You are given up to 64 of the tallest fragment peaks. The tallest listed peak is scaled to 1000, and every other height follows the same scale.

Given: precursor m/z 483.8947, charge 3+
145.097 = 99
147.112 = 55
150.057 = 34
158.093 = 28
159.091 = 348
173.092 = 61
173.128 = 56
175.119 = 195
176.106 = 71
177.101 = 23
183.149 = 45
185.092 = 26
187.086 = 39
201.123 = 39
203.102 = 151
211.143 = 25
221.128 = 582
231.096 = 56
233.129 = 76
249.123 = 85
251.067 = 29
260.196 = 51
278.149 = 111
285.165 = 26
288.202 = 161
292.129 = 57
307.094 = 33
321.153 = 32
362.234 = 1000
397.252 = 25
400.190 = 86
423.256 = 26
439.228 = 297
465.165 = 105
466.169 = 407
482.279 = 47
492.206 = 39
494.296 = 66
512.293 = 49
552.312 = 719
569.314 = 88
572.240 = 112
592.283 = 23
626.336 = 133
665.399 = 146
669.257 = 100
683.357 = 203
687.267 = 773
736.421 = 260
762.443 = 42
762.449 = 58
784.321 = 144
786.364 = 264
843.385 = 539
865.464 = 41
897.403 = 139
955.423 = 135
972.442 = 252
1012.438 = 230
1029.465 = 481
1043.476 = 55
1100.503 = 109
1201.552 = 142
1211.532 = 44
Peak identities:
158.09  y1-17
159.09  immonium W
175.12  y1
221.13  a2
233.13  y3-17^2
249.12  b2
288.20  y2
482.28  y3
569.31  y4
683.36  y5
843.39  y6
1012.44  y7-17
1029.47  y7
1100.50  y8
1201.55  y9
ID: TFTAWC[+57.0215]NSH[+57.0215]LR
Estimated probability: 0.90
Chemical formula: C63H92N20O18S | Calculated mass: 1448.6619 Da | Error: +0.2 ppm

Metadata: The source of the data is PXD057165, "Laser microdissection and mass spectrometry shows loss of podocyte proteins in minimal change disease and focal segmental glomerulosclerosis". Taxonomy: Homo sapiens. Observational proteomic study comparing podocyte proteins in laser-microdissected glomeruli from kidney biopsies of adults with minimal change disease and primary focal segmental glomerulosclerosis against membranous nephropathy (proteinuric control) and time-zero kidney transplant biopsies (nonproteinuric control). Each case was processed and analysed separately by label-free LC-MS/MS. Conditions of this sample: material: kidney glomeruli (laser-microdissected, FFPE biopsy); clinical group: control (time zero kidney transplant). The proteins underwent trypsin digestion. The measurements were made on Q Exactive.